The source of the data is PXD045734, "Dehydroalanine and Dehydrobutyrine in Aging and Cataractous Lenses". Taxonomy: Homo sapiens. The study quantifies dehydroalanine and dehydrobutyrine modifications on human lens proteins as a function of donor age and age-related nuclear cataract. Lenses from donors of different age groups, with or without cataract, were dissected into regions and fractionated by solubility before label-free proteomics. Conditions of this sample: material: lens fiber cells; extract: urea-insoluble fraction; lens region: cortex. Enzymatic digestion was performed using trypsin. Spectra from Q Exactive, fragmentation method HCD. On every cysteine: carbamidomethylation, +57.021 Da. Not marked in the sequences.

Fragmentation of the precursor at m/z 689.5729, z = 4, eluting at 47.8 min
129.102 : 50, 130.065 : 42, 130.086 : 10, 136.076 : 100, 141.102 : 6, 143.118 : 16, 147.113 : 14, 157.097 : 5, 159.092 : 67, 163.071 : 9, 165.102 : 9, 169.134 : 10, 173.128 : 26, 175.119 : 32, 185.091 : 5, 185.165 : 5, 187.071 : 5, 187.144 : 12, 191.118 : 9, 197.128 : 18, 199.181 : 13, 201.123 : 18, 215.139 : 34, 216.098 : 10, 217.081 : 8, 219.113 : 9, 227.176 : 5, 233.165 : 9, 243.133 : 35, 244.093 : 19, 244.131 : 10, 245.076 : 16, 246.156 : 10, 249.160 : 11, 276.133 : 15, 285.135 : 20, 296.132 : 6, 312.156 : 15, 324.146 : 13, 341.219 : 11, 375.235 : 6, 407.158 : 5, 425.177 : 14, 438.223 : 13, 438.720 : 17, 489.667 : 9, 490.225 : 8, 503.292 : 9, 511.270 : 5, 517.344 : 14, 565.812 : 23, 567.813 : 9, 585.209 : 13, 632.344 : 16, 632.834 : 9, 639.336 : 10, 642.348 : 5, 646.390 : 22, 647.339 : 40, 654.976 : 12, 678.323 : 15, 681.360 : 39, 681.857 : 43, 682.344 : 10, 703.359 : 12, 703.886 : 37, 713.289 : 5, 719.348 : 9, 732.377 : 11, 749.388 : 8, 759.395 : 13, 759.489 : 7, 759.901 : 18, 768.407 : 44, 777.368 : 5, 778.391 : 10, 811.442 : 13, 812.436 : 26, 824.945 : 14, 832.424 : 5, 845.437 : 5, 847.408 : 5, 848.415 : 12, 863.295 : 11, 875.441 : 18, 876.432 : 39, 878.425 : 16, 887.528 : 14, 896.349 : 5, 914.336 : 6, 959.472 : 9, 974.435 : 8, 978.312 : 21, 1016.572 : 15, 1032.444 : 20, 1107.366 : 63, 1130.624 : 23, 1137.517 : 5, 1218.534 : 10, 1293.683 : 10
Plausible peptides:
  SAHECYDDEIQ(+0.98)LYNEQIETLRK (near certain)
Mods: deamidation on Q11 | Calculated monoisotopic mass: 2754.2443 Da | Cleavages seen: 15 of 21 | Species: Homo sapiens | Precursor neutral mass: 2754.262 Da
Labelled peaks: 129.102 [y1-H2O]; 130.086 [y1-NH3]; 136.076 [Y immonium]; 147.113 [y1]; 296.132 [b3]; 407.158 [int YNE]; 425.177 [b4]; 489.667 [b8 2+]; 517.344 [y4]; 565.812 [y9 2+]; 585.209 [b5]; 646.390 [y5]; 647.339 [y10 2+]; 703.886 [y11 2+]; 759.395 [y12-H2O 2+]; 759.901 [y12-NH3 2+]; 768.407 [y12 2+]; 824.945 [y13 2+]; 863.295 [b7]; 887.528 [y7]; 978.312 [b8]; 1016.572 [y8]; 1107.366 [b9]; 1130.624 [y9]; 1293.683 [y10]